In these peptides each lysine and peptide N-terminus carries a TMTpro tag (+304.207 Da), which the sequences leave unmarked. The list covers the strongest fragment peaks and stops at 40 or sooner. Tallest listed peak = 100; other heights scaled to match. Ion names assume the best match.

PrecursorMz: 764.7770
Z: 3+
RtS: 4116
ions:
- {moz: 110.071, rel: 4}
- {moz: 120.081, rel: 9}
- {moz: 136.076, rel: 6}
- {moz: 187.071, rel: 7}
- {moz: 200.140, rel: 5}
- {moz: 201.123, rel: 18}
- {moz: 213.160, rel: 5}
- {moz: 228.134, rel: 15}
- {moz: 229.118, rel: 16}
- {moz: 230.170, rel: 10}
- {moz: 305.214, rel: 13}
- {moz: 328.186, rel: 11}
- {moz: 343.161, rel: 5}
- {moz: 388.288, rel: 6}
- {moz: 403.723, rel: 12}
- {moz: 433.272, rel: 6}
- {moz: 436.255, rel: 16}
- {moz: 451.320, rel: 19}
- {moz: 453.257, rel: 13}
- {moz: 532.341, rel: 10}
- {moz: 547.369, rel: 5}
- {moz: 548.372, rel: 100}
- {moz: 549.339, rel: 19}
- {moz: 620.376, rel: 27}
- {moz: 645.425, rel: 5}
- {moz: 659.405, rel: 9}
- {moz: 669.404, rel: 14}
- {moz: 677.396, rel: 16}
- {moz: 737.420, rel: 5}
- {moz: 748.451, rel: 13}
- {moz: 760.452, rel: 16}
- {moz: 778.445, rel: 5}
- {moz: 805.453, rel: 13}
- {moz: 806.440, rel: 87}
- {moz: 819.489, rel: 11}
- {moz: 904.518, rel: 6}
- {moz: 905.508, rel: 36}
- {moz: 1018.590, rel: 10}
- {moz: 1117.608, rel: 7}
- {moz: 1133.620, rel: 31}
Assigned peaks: 451.320 [y1]; 548.372 [y2]; 748.451 [y4]; 819.489 [y5]; 436.255 [b1]; 549.339 [b2]; 620.376 [b3]; 677.396 [b4]; 806.440 [b5]; 905.508 [b6]; 1018.590 [b7]; 1133.620 [b8]; 659.405 [y3-H2O]; 778.445 [a5]; 187.071 [int(GQ[Deamidated])]; 200.140 [int(IN-CO)]; 201.123 [int(Q[Deamidated]V-CO)]; 213.160 [int(VL)]; 228.134 [int(IN)]; 229.118 [int(Q[Deamidated]V)]; 328.186 [int(VLD)]; 343.161 [int(DIN)]; 305.214 [tag ion]
Proposed peptides:
* MIAGQ[Deamidated]VLDINLAAEPK - 99%
Mods: deamidation on Q5 | Calculated monoisotopic mass: 2291.3056 Da | Precursor error: +1.6 ppm | Bonds covered: 12 of 15 | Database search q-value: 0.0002 | Protein: Heterogeneous nuclear ribonucleoproteins C1/C2 (HNRNPC, P07910) | Residues: 74-89 | Species: Homo sapiens

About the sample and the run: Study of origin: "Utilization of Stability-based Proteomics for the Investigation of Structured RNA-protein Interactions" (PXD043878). organism=Homo sapiens. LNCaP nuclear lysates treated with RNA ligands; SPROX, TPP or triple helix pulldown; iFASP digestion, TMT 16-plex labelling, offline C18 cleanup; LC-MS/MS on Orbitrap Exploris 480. Sample details: strain: LNCaP; material: nuclear lysate. The peptides result from digestion with trypsin. Fragmentation: HCD; instrument: Orbitrap Exploris 480.